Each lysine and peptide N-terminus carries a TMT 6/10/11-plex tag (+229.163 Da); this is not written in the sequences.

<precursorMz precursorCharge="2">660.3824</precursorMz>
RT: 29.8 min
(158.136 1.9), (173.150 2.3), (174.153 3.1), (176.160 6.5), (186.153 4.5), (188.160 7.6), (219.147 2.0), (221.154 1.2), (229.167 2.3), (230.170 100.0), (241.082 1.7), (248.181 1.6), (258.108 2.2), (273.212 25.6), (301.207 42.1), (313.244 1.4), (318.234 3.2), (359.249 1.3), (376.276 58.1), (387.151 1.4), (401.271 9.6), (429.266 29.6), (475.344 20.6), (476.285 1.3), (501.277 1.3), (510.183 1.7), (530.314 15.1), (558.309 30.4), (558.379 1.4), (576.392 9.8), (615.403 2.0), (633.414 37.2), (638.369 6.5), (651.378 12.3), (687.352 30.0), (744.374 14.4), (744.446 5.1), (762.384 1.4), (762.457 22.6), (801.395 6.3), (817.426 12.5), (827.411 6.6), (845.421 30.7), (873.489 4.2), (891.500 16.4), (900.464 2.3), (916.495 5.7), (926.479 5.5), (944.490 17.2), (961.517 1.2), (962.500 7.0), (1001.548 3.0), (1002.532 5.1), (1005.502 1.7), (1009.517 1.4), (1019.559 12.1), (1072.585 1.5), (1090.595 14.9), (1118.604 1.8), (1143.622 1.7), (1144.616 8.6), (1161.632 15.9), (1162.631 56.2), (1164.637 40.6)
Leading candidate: AQEEGTVK (99%)
Mods: only the fixed ones
Elemental formula: C51[13C]8H100N12[15N]2O19
Mass error: +0.3 ppm
Intensity explained: 74%
Backbone bonds with an ion: 7 of 7
Identified fragments:
230.17,tag ion
258.11,int QE
273.21,a1
301.21,b1
359.25,y1-NH3
376.28,y1
387.15,int QEE
401.27,a2
429.27,b2
475.34,y2
501.28,y7-H2O++
530.31,a3
558.31,b3
558.38,y3-H2O
576.39,y3
615.40,y4-H2O
633.41,y4
651.38,prec-H2O++
687.35,b4
744.37,b5
744.45,y5-H2O
762.46,y5
817.43,a6
827.41,b6-H2O
845.42,b6
873.49,y6-H2O
891.50,y6
916.50,a7
926.48,b7-H2O
944.49,b7
1001.55,y7-H2O
1002.53,y7-NH3
1019.56,y7

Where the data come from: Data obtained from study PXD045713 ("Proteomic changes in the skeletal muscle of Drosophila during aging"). Biological source: Drosophila melanogaster. Sample details: run type: fraction series; strain: w1118; material: thorax (skeletal muscle), male; mixed conditions: age 1 week and 8 weeks; fraction: 1. Enzyme: trypsin. These are HCD spectra acquired on Orbitrap Fusion.